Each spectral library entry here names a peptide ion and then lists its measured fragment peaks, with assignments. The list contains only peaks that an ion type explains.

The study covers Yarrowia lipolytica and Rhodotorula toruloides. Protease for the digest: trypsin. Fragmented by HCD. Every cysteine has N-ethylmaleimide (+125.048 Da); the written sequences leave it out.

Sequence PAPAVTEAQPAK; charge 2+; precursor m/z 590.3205
506.276 1000 (y10^2), 169.096 642 (b2), 1011.544 505 (y10), 744.387 464 (y7), 141.101 461 (a2), 843.455 431 (y8), 914.491 346 (y9), 315.201 297 (y3), 268.164 179 (internal PAV), 643.341 108 (y6)
514.296 85 (y5), 541.794 82 (y11^2), 147.112 73 (y1), 1082.582 66 (y11), 337.186 59 (b4), 569.290 55 (internal PAVTEA), 581.313 52 (p-H2O^2), 497.271 51 (y5-NH3), 426.231 51 (y4-NH3), 369.212 50 (internal PAVT)
129.101 49 (y1-H2O), 1064.568 40 (y11-H2O), 436.253 38 (b5), 240.133 35 (internal APA), 498.256 33 (internal PAVTE), 425.250 33 (y4-H2O)
Match confidence: confident

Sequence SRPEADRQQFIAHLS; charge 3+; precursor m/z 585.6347
700.356 1000 (b12^2), 768.885 628 (b13^2), 110.070 264 (H immonium), 579.631 181 (p-H2O^3), 664.837 172 (b11^2), 608.294 68 (b10^2), 219.133 58 (y2), 756.383 51 (y13^2), 534.762 36 (b9^2), 656.302 35 (b6)
227.113 35 (b2-NH3), 356.192 32 (y3), 556.623 31 (y14^3), 251.150 30 (internal HL), 244.139 27 (b2), 209.102 25 (internal AH), 322.187 20 (internal IAH), 120.080 14 (F immonium), 470.234 14 (b4), 427.230 13 (y4)
691.850 11 (b12-NH3^2)
Match confidence: confident